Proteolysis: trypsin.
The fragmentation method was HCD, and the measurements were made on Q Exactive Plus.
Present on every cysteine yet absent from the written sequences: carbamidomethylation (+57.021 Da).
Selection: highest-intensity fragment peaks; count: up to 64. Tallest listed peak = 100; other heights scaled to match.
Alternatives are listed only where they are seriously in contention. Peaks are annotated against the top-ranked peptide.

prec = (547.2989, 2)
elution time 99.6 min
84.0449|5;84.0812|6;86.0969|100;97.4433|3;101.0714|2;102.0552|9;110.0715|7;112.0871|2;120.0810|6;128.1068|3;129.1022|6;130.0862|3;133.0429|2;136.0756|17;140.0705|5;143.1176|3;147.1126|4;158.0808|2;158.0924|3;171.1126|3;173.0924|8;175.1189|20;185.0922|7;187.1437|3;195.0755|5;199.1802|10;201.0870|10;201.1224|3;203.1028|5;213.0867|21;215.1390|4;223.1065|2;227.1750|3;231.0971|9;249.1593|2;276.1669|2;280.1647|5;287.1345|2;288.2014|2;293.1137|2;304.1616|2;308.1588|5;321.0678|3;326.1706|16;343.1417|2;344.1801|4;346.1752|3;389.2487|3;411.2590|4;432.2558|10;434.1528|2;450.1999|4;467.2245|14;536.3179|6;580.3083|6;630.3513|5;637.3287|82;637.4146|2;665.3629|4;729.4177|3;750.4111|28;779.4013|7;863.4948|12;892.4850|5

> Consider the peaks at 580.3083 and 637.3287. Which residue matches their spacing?
Taking the difference yields 57.0204, in agreement with glycine (G), residue mass 57.0215.

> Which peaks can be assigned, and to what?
[(84.04, "imm E-H2O"), (86.10, "imm L/I"), (102.06, "a1"), (112.09, "imm R-NH3"), (136.08, "imm Y"), (143.12, "internal IG-CO"), (158.09, "y1-NH3"), (171.11, "internal IG"), (175.12, "y1"), (187.14, "internal TL-CO"), (199.18, "internal LI-CO"), (203.10, "a2"), (213.09, "b2-H2O"), (215.14, "internal TL"), (227.18, "internal LI"), (231.10, "b2"), (287.13, "y2-NH3"), (293.11, "internal YE"), (304.16, "y2"), (326.17, "b3-H2O"), (344.18, "b3"), (432.26, "y7²⁺"), (450.20, "y3-NH3"), (467.22, "y3"), (580.31, "y4"), (637.33, "y5"), (750.41, "y6"), (863.49, "y7")]

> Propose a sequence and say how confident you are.
1. ETLIGIYER - 0.99

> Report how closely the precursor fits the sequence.
The calculated value is m/z 547.2980, and the resulting error is +1.6 ppm.

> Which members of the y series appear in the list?
y1, y2, y3, y4, y5, y6 and y7.

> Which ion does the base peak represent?
The peak at m/z 86.0969 is the ion imm L/I, which here means the immonium ion of leucine or isoleucine.

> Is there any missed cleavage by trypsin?
Missed cleavages: none.